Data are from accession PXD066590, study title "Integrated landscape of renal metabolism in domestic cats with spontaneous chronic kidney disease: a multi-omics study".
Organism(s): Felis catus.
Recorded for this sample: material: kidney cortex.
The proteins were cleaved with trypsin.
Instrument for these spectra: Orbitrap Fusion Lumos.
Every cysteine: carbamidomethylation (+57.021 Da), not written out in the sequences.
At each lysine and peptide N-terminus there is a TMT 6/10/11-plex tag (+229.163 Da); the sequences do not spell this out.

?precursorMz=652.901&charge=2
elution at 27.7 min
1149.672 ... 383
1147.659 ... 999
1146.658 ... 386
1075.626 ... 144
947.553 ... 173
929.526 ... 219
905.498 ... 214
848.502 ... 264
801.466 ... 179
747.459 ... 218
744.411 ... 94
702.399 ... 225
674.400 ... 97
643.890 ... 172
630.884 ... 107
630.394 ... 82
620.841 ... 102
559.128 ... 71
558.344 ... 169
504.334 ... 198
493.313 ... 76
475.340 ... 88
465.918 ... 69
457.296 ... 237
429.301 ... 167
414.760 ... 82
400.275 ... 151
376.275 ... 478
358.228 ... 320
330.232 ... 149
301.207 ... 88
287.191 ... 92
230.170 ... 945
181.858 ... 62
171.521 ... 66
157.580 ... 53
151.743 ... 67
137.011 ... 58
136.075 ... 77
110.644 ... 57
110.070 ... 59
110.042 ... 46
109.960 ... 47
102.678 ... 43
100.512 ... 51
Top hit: GAVTGSVQK
Est. probability: 99%
Modified residues: only the fixed ones
Chemical formula: C51[13C]8H103N13[15N]2O17
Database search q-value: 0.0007
Peak annotations: 230.170 (cleaved tag), 287.191 (b1), 330.232 (a2), 358.228 (b2), 376.275 (y1), 429.301 (a3), 457.296 (b3), 504.334 (y2), 558.344 (b4), 643.890 (precursor-H2O++), 674.400 (a6), 702.399 (b6), 747.459 (y5), 801.466 (b7), 848.502 (y6), 929.526 (b8)